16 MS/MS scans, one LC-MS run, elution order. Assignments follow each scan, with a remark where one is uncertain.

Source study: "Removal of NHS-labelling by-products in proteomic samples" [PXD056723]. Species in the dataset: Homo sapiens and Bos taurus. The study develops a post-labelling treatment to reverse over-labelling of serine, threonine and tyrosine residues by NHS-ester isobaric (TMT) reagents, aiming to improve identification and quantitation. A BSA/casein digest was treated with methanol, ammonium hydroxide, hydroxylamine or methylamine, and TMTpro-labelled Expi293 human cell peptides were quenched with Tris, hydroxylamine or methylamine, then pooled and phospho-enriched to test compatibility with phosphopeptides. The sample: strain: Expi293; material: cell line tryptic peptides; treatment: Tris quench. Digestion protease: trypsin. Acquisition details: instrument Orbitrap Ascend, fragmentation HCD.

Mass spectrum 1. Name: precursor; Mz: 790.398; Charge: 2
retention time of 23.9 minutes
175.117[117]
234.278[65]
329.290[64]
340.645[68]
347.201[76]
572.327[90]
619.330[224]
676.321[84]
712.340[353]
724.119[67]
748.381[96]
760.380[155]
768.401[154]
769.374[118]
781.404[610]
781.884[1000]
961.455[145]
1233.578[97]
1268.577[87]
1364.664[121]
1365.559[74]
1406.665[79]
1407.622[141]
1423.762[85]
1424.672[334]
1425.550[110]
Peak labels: 175.117 y1, 347.201 y3, 619.330 b4, 748.381 b5, 781.884 prec-NH3 2+, 961.455 y8, 1233.578 b9
Proposed sequence: [TMTpro]-AGADEERAETAR
Conf.: 0.90
Chemical formula: C57[13C]7H107N19[15N]2O25; Backbone bonds with an ion: 4 of 11; Measured neutral mass: 1578.781 Da; Order not fixed by the main ion series: A1-D4, E6-E9, T10-A11

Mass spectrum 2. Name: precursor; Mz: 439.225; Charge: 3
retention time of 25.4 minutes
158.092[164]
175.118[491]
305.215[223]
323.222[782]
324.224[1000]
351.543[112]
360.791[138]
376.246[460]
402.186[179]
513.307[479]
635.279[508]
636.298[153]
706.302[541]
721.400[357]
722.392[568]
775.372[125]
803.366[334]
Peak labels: 158.092 y1-NH3, 175.118 y1, 305.215 whole tag, 376.246 b1, 402.186 y7 2+, 513.307 b2, 635.279 y5, 803.366 y7
Proposed sequence: [TMTpro]-AHPAMEAER
Conf.: 0.99
Chemical formula: C49[13C]7H91N15[15N]2O17S; Backbone bonds with an ion: 4 of 8; Measured neutral mass: 1314.653 Da; Order not fixed by the main ion series: P3-A4, M5-E8

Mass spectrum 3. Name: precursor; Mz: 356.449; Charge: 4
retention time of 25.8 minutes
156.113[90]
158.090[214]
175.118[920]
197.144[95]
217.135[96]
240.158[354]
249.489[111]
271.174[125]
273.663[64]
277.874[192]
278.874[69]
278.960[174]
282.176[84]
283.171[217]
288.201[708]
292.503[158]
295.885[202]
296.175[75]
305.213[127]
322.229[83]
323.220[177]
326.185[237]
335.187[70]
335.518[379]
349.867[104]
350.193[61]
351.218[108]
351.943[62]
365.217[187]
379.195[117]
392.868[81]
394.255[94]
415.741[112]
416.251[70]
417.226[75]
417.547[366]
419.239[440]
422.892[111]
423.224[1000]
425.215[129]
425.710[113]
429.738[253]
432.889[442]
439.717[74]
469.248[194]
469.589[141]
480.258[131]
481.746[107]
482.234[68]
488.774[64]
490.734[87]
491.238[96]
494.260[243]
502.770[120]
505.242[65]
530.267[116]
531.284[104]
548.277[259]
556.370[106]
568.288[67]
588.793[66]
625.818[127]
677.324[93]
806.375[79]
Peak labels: 158.090 y1-NH3, 175.118 y1, 249.489 b3 3+, 271.174 y2-NH3, 288.201 y2, 292.503 b4 3+, 305.213 whole tag, 335.518 b5 3+, 351.943 prec-H2O 4+, 365.217 b3-NH3 2+, 379.195 b6 3+, 419.239 y3, 429.738 b4-NH3 2+, 481.746 y7 2+, 494.260 b5-NH3 2+, 502.770 b5 2+, 530.267 y4-H2O, 548.277 y4, 568.288 b6 2+, 677.324 y5, 806.375 y6
Proposed sequence: [TMTpro]-RREEEMIR
Conf.: 0.99
Chemical formula: C52[13C]7H104N18[15N]2O18S; Backbone bonds with an ion: 7 of 7; Measured neutral mass: 1421.767 Da; Order not fixed by the main ion series: none

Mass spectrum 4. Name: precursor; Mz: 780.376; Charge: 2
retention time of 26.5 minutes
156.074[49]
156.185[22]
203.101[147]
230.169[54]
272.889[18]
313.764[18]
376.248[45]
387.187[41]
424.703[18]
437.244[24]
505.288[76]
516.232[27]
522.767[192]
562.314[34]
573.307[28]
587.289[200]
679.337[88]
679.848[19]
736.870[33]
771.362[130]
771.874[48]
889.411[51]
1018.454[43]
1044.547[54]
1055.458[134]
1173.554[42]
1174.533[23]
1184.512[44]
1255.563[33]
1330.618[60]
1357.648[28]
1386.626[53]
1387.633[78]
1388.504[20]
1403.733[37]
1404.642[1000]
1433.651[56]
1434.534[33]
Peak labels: 203.101 y2, 376.248 b1, 387.187 y4, 505.288 b2, 516.232 y5, 522.767 b8 2+, 562.314 b3, 587.289 b9 2+, 679.337 b11 2+, 771.362 prec-H2O 2+, 771.874 prec-NH3 2+, 1044.547 b8, 1055.458 y11, 1173.554 b9, 1184.512 y12, 1357.648 b11
Proposed sequence: [TMTpro]-AEGPGRGDEPSPS
Conf.: 0.99
Chemical formula: C58[13C]7H103N17[15N]2O25; Backbone bonds with an ion: 6 of 12; Measured neutral mass: 1558.737 Da; Order not fixed by the main ion series: P4-D8, P10-S11, P12-S13

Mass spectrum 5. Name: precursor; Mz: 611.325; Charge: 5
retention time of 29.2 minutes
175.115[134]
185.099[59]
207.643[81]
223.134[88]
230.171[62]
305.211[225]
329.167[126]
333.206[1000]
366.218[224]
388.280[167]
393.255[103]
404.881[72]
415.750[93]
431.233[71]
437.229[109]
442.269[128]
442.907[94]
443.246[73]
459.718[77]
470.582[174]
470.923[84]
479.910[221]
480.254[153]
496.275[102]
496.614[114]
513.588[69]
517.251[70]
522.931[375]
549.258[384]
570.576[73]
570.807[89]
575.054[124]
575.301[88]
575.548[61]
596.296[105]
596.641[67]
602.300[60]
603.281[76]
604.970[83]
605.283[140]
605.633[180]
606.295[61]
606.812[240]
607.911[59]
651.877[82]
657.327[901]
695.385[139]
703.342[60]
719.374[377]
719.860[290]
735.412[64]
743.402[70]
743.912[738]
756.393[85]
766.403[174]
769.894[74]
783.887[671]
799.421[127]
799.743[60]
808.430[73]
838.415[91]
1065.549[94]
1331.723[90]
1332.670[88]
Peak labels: 175.115 y1, 305.211 whole tag, 329.167 y5 2+, 404.881 b7 3+, 431.233 y3, 437.229 b8 3+, 442.269 b1, 479.910 b9 3+, 496.275 y10 3+, 496.614 y10 3+ isotope, 522.931 b10 3+, 606.812 b7 2+, 607.911 prec-NH3 5+, 651.877 y8 2+, 657.327 y5, 695.385 y9 2+, 719.374 b9 2+, 743.912 y10 2+, 756.393 y6, 766.403 b14 3+, 783.887 b10 2+, 799.421 b15 3+, 808.430 y11 2+
Proposed sequence: [TMTpro]-HLEQRDEPQEPSNK[TMTpro]VPEQQR
Conf.: 0.99
Chemical formula: C117[13C]14H212N36[15N]4O43; Backbone bonds with an ion: 11 of 19; Measured neutral mass: 3051.589 Da; Order not fixed by the main ion series: L2-E7, N13-K14, P16-E17

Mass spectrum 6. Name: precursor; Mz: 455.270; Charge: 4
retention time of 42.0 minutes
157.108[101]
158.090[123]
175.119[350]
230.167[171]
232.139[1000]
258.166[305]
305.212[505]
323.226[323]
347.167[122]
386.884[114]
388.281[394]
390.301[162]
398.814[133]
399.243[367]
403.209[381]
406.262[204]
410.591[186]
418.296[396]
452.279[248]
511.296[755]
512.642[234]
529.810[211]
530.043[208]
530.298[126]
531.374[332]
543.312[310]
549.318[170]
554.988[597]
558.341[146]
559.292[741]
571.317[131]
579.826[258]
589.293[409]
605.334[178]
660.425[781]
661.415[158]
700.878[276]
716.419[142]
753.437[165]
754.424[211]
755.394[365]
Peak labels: 157.108 y1-H2O, 158.090 y1-NH3, 175.119 y1, 232.139 y2, 305.212 whole tag, 347.167 y3, 386.884 y7 3+, 390.301 a1, 399.243 b4 2+, 410.591 b5 3+, 418.296 b1, 511.296 y6 2+, 531.374 b2, 571.317 y7-NH3 2+, 579.826 y7 2+, 589.293 y5, 660.425 b3, 700.878 y9 2+
Proposed sequence: [TMTpro]-LLEHK[TMTpro]EIDGR
Conf.: 0.99
Chemical formula: C68[13C]14H138N18[15N]4O23; Backbone bonds with an ion: 8 of 9; Measured neutral mass: 1817.051 Da; Order not fixed by the main ion series: E6-I7

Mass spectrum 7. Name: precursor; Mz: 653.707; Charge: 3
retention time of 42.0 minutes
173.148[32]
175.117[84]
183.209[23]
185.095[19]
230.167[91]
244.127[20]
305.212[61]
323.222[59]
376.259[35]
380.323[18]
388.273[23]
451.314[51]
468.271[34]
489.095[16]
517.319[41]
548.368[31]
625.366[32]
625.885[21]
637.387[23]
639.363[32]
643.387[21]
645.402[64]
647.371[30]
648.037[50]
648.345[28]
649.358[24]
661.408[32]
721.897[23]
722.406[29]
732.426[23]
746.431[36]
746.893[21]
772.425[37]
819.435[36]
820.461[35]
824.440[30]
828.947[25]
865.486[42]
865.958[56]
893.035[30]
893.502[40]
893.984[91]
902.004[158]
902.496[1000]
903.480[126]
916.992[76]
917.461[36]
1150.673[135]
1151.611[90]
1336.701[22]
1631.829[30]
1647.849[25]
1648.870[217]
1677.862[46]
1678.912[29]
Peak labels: 175.117 y1, 305.212 whole tag, 468.271 b1, 517.319 y4, 625.366 y8 2+, 648.037 prec-NH3 3+, 721.897 b7 2+, 746.431 y10 2+, 772.425 b8 2+, 820.461 b9-NH3 2+, 824.440 b4
Proposed sequence: [TMTpro]-YLENGK[TMTpro]ETLQR
Conf.: 0.90
Chemical formula: C74[13C]14H145N19[15N]4O26; Backbone bonds with an ion: 6 of 10; Measured neutral mass: 1958.099 Da; Order not fixed by the main ion series: L2-E3, G5-E7, L9-Q10

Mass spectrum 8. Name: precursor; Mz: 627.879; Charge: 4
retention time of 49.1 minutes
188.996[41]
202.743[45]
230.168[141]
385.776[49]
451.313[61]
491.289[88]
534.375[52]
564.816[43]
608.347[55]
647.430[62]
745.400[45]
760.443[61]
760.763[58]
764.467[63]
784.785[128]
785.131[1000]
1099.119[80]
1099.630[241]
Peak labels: 451.313 y1, 491.289 b3 2+, 534.375 y4 2+, 608.347 b5 2+, 647.430 y6 2+, 764.467 y8 2+
Proposed sequence: [TMTpro]-EK[TMTpro]DFSPEALK[TMTpro]K[TMTpro]
Conf.: 0.90
Chemical formula: C90[13C]28H194N18[15N]8O31; Backbone bonds with an ion: 4 of 10; Measured neutral mass: 2507.487 Da; Order not fixed by the main ion series: E1-D3, F4-S5, P6-E7, A8-K10

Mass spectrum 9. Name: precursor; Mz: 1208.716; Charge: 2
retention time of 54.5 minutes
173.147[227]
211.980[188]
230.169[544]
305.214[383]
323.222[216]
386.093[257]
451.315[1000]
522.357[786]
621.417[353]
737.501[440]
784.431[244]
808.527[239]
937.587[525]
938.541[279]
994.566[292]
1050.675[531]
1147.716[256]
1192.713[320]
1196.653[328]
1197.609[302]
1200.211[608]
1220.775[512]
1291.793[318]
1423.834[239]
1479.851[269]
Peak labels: 305.214 whole tag, 451.315 y1, 522.357 y2, 621.417 y3, 737.501 b1, 937.587 b3, 994.566 y8, 1050.675 b4, 1196.653 y10, 1200.211 prec-NH3 2+, 1220.775 b6, 1291.793 b7, 1479.851 y13
Proposed sequence: [TMTpro]-K[TMTpro]AEIGIAMGSGTAVAK[TMTpro]
Conf.: 0.90
Chemical formula: C88[13C]21H189N21[15N]6O30S; Backbone bonds with an ion: 9 of 15; Measured neutral mass: 2415.417 Da; Order not fixed by the main ion series: A2-E3, G5-I6, G9-A13

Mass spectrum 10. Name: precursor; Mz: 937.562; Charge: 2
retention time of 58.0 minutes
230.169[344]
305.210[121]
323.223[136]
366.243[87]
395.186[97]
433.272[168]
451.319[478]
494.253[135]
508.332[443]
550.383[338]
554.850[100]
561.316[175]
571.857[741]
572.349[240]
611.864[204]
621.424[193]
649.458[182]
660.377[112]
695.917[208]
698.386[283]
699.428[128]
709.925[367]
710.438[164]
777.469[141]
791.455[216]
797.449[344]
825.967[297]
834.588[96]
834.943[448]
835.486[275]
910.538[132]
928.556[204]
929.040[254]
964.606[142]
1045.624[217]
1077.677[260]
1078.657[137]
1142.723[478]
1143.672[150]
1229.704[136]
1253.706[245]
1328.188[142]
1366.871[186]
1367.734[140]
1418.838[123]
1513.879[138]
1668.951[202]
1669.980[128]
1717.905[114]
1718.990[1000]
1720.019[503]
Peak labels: 305.210 whole tag, 433.272 b1, 451.319 y1, 508.332 y2, 621.424 y3, 698.386 b3, 797.449 b4, 910.538 b5, 928.556 prec-H2O 2+, 929.040 prec-NH3 2+, 964.606 y6, 1077.677 y7, 1253.706 b8
Proposed sequence: [TMTpro]-QQHVIETLIGK[TMTpro]
Conf.: 0.99
Chemical formula: C72[13C]14H146N18[15N]4O23; Backbone bonds with an ion: 7 of 10; Measured neutral mass: 1873.109 Da; Order not fixed by the main ion series: Q2-H3, E6-L8

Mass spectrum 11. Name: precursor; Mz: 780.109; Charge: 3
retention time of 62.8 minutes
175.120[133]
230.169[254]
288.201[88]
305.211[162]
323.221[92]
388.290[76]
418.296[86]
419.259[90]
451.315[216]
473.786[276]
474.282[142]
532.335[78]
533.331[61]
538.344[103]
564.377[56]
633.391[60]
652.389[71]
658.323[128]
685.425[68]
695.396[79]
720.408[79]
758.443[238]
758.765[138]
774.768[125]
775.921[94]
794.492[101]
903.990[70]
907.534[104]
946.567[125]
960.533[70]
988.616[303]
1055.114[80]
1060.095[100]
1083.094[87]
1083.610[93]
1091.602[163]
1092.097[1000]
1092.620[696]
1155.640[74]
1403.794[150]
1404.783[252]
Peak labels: 175.120 y1, 305.211 whole tag, 419.259 b1, 473.786 y6 2+, 532.335 b2, 695.396 b3, 903.990 y13 2+, 907.534 b5, 946.567 y6, 960.533 y14 2+
Proposed sequence: [TMTpro]-NIYVLQELDNPGAK[TMTpro]R
Conf.: 0.90
Chemical formula: C92[13C]14H174N24[15N]4O30; Backbone bonds with an ion: 6 of 14; Measured neutral mass: 2337.305 Da; Order not fixed by the main ion series: V4-L5, Q6-D9, N10-K14

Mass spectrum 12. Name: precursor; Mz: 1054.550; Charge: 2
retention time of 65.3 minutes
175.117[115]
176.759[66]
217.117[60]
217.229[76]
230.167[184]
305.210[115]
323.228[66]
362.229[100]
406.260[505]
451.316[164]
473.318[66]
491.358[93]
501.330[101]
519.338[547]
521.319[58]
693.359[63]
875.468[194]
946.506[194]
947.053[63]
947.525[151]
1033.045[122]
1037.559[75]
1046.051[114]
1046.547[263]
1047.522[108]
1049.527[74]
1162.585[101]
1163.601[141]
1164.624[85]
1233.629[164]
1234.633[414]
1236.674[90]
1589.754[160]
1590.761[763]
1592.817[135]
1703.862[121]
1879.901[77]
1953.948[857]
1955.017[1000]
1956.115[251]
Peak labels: 175.117 y1, 305.210 whole tag, 406.260 b1, 491.358 a2, 501.330 b2-H2O, 519.338 b2, 875.468 b6, 946.506 y8, 1046.051 prec-NH3 2+, 1046.547 prec-NH3 2+ isotope, 1162.585 b8, 1233.629 y10, 1589.754 y14
Proposed sequence: [TMTpro]-TLPGSDWTPNAQFITR
Conf.: 0.90
Chemical formula: C89[13C]7H147N23[15N]2O28; Backbone bonds with an ion: 5 of 15; Measured neutral mass: 2107.085 Da; Order not fixed by the main ion series: P3-D6, W7-T8, P9-T15

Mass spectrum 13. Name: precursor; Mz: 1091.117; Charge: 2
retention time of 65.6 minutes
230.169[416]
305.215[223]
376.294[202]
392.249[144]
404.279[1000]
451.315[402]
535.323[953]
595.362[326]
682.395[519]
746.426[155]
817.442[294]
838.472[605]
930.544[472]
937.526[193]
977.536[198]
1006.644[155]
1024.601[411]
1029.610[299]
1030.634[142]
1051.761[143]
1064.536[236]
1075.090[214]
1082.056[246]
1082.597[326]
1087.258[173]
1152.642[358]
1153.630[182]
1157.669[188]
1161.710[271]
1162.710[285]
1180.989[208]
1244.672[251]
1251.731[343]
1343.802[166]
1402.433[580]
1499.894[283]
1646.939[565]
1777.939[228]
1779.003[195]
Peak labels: 305.215 whole tag, 376.294 a1, 404.279 b1, 451.315 y1, 535.323 b2, 595.362 y3, 682.395 y4, 746.426 b4, 817.442 b5, 930.544 b6, 1024.601 y8, 1029.610 b7, 1082.597 prec-NH3 2+, 1152.642 y9, 1157.669 b8, 1251.731 y10, 1646.939 y14
Proposed sequence: [TMTpro]-VMPNAIVQSVGVSSGK[TMTpro]
Conf.: 0.99
Chemical formula: C83[13C]14H167N21[15N]4O28S; Backbone bonds with an ion: 10 of 15; Measured neutral mass: 2180.219 Da; Order not fixed by the main ion series: P3-N4, S9-V12, S14-G15

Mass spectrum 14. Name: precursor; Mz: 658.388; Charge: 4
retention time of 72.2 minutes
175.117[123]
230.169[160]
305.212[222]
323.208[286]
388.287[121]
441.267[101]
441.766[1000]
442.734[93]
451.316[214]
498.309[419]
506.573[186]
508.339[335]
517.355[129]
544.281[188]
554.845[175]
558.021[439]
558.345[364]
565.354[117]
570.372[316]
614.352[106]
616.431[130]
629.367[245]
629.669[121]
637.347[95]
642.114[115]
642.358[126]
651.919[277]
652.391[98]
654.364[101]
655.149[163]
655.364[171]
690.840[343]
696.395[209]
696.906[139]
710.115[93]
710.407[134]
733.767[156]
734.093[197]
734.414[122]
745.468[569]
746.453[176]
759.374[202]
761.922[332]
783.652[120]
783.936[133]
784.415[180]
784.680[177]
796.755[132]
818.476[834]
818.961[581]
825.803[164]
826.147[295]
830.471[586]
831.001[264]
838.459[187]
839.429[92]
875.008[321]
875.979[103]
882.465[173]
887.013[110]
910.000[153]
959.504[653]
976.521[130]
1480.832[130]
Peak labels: 175.117 y1, 305.212 whole tag, 441.766 b5 2+, 498.309 b6 2+, 517.355 b2, 554.845 b7 2+, 558.021 b9 3+, 614.352 y5-NH3, 616.431 b3, 629.367 y13 3+, 696.395 y9 2+, 745.468 b4, 761.922 y10 2+, 818.476 y11 2+, 875.008 y12 2+, 959.504 y8
Proposed sequence: [TMTpro]-IVVEHIIMK[TMTpro]PAC[Carbamidomethyl]PLFVR
Conf.: 0.45
Lower-ranked matches: [TMTpro]-IVVEHLIMK[TMTpro]PAC[Carbamidomethyl]PLFVR - 0.45
I/L variants: identical fragment masses.
Measured neutral mass: 2629.523 Da

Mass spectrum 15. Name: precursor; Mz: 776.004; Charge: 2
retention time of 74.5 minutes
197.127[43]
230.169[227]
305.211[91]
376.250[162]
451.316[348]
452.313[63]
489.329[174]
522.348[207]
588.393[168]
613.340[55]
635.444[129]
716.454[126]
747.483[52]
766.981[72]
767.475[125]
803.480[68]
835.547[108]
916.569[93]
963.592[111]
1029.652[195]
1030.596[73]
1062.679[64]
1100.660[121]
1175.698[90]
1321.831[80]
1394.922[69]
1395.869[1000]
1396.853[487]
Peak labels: 305.211 whole tag, 376.250 b1, 451.316 y1, 489.329 b2, 522.348 y2, 588.393 b3, 635.444 y3, 716.454 b4, 766.981 prec-H2O 2+, 767.475 prec-NH3 2+, 803.480 b5, 835.547 y5, 916.569 b6, 963.592 y6, 1029.652 b7, 1062.679 y7
Proposed sequence: [TMTpro]-ALVQSLLAK[TMTpro]
Conf.: 0.99
Chemical formula: C59[13C]14H129N13[15N]4O18; Backbone bonds with an ion: 8 of 8; Measured neutral mass: 1549.993 Da; Order not fixed by the main ion series: none

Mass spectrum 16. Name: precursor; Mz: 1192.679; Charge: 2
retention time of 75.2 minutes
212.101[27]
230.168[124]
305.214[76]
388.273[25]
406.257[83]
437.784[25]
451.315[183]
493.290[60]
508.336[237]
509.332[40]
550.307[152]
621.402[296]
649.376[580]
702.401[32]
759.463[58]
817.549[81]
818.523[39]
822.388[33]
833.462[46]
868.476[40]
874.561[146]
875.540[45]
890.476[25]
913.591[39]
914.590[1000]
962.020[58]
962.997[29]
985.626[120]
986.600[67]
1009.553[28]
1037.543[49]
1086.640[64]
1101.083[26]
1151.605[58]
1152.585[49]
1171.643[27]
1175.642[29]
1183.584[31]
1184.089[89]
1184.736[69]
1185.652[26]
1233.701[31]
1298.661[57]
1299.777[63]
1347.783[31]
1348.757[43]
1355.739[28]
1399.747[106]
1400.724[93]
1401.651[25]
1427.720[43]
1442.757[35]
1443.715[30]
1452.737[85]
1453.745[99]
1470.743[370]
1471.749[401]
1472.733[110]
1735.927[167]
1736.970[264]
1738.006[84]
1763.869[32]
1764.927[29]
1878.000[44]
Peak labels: 305.214 whole tag, 406.257 b1, 451.315 y1, 493.290 b2, 508.336 y2, 550.307 b3, 649.376 b4, 817.549 y5, 833.462 b6, 868.476 y14 2+, 890.476 b7, 914.590 y6, 985.626 y7, 1009.553 a8, 1037.543 b8, 1151.605 b9, 1298.661 b10, 1347.783 y10, 1452.737 b12-H2O, 1453.745 b12-H2O isotope, 1470.743 b12, 1471.749 b12 isotope, 1735.927 y14
Proposed sequence: [TMTpro]-TSGVPSGFNFTAPPVLGK[TMTpro]
Conf.: 0.90
Chemical formula: C98[13C]14H176N22[15N]4O30; Backbone bonds with an ion: 14 of 17; Measured neutral mass: 2383.343 Da; Order not fixed by the main ion series: P5-S6, P14-L16